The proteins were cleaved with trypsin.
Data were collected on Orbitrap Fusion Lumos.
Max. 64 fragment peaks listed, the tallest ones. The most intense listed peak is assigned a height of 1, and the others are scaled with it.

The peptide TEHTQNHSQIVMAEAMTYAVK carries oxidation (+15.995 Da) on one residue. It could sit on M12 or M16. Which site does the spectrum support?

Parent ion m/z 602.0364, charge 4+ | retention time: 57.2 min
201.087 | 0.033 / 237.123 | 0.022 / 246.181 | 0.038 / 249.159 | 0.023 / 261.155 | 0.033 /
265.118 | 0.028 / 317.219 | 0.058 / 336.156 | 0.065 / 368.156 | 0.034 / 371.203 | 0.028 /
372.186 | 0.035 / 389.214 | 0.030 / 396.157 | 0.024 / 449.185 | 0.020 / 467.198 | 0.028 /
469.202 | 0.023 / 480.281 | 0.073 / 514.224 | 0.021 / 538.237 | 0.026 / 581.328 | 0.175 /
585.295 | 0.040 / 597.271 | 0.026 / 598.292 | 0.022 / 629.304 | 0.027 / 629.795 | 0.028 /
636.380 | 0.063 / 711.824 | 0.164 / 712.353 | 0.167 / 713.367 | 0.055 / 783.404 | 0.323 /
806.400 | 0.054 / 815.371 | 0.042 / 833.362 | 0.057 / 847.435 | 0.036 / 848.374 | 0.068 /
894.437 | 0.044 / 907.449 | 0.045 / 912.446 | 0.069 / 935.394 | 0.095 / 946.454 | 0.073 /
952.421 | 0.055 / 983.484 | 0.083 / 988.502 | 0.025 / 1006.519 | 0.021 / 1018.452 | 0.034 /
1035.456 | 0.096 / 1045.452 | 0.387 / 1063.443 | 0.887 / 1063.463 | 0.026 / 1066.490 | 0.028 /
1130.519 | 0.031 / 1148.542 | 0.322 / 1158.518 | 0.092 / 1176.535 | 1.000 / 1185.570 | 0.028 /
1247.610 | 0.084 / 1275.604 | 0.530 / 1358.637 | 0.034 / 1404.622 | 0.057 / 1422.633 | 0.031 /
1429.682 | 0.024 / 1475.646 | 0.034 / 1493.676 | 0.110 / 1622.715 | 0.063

The site that agrees with b12^2 at 711.824, y7 at 783.404 and b13 at 1493.676 is M12 and not M16. The modification is assigned to M12: TEHTQNHSQIVM[+15.9949]AEAMTYAVK.

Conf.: secure
Fragment assignments: 1176.535 = b10, 1275.604 = b11, 1045.452 = b9-H2O, 783.404 = y7, 1148.542 = a10, 581.328 = y5, 711.824 = b12^2, 1493.676 = b13, 1035.456 = a9, 935.394 = b8, 1158.518 = b10-H2O, 1247.610 = a11, 983.484 = y9, 480.281 = y4, 912.446 = y8, 336.156 = int TYA, 1622.715 = b14, 317.219 = y3, 1404.622 = b12-H2O, 894.437 = y8-H2O, 246.181 = y2, 1358.637 = b12-CH4SO, 368.156 = b3, 201.087 = int AE, 1422.633 = b12, 1130.519 = y10, 629.795 = b11-NH3^2, 265.118 = int TY, 467.198 = int QNHS, 629.304 = b11-H2O^2, 1063.463 = b9, 1429.682 = b13-CH4SO, 396.157 = int MTY, 469.202 = b4, 237.123 = int TY-CO